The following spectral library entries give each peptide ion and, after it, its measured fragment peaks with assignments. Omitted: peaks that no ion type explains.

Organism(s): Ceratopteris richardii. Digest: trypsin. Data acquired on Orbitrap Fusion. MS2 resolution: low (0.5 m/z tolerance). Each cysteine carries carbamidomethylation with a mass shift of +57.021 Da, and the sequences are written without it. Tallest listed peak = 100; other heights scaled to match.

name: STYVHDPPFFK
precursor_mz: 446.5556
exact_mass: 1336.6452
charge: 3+
peaks:
- [161.08, 2, "a2"]
- [189.10, 8, "b2"]
- [318.33, 11, "y5 2+"]
- [334.23, 2, "b3-H2O"]
- [343.27, 22, "b6-H2O 2+"]
- [493.91, 10, "y8 2+"]
- [575.39, 100, "y9 2+"]
- [625.97, 8, "y10 2+"]
- [635.37, 16, "y5"]
- [636.32, 6, "y5 isotope"]
- [685.33, 2, "b6-H2O"]
- [750.34, 2, "y6"]
- [751.28, 1, "y6 isotope"]
Estimated confidence: almost certain

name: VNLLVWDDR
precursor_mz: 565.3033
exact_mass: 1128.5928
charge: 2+
peaks:
- [214.06, 17, "b2"]
- [309.00, 4, "b3-H2O"]
- [327.14, 32, "b3"]
- [405.08, 16, "y3"]
- [423.09, 10, "b4-NH3"]
- [424.08, 3, "b4-NH3 isotope"]
- [440.07, 43, "b4"]
- [441.10, 11, "b4 isotope"]
- [458.74, 8, "y7 2+"]
- [511.20, 13, "a5"]
- [522.17, 19, "b5-NH3"]
- [523.22, 5, "b5-NH3 isotope"]
- [539.20, 58, "b5"]
- [540.13, 11, "b5 isotope"]
- [556.32, 47, "prec-H2O 2+"]
- [591.08, 100, "y4"]
- [592.06, 38, "y4 isotope"]
- [690.14, 93, "y5"]
- [691.11, 37, "y5 isotope"]
- [725.34, 10, "b6"]
- [726.36, 5, "b6 isotope"]
- [803.18, 50, "y6"]
- [804.20, 22, "y6 isotope"]
- [840.26, 8, "b7"]
- [841.29, 3, "b7 isotope"]
- [916.25, 35, "y7"]
- [917.26, 19, "y7 isotope"]
Estimated confidence: almost certain

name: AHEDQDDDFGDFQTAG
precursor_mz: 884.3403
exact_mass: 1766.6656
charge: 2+
peaks:
- [505.20, 5, "y5-H2O"]
- [523.30, 13, "y5"]
- [581.22, 6, "b5"]
- [761.03, 10, "b13 2+"]
- [794.47, 6, "b7-NH3"]
- [811.42, 78, "b7"]
- [812.57, 17, "b7 isotope"]
- [838.01, 100, "b15-H2O 2+"]
- [842.40, 9, "y8"]
- [846.88, 76, "b15 2+"]
- [848.93, 13, "y15 2+"]
- [875.25, 22, "prec-H2O 2+"]
- [926.36, 18, "b8"]
- [957.32, 5, "y9"]
- [1073.41, 21, "b9"]
- [1130.43, 6, "b10"]
- [1228.47, 5, "b11-NH3"]
- [1245.49, 9, "b11"]
- [1392.42, 34, "b12"]
- [1393.49, 9, "b12 isotope"]
- [1520.48, 28, "b13"]
- [1521.51, 22, "b13 isotope"]
Estimated confidence: almost certain

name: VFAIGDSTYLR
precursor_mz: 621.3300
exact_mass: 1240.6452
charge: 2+
peaks:
- [247.10, 19, "b2"]
- [318.16, 20, "b3"]
- [431.02, 21, "b4"]
- [488.11, 9, "b5"]
- [603.18, 67, "b6"]
- [604.16, 32, "b6 isotope"]
- [611.90, 100, "prec-H2O 2+"]
- [639.17, 15, "y5"]
- [690.25, 9, "b7"]
- [754.19, 13, "y6"]
- [811.14, 80, "y7"]
- [812.20, 35, "y7 isotope"]
- [924.28, 27, "y8"]
- [995.24, 56, "y9"]
- [996.34, 32, "y9 isotope"]
Estimated confidence: almost certain

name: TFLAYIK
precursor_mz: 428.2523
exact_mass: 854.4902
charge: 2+
peaks:
- [221.08, 43, "a2"]
- [249.02, 31, "b2"]
- [362.08, 8, "b3"]
- [494.16, 16, "y4"]
- [495.21, 4, "y4 isotope"]
- [607.25, 100, "y5"]
- [608.21, 33, "y5 isotope"]
- [709.26, 3, "b6"]
- [754.25, 3, "y6"]
- [755.31, 2, "y6 isotope"]
Estimated confidence: highly likely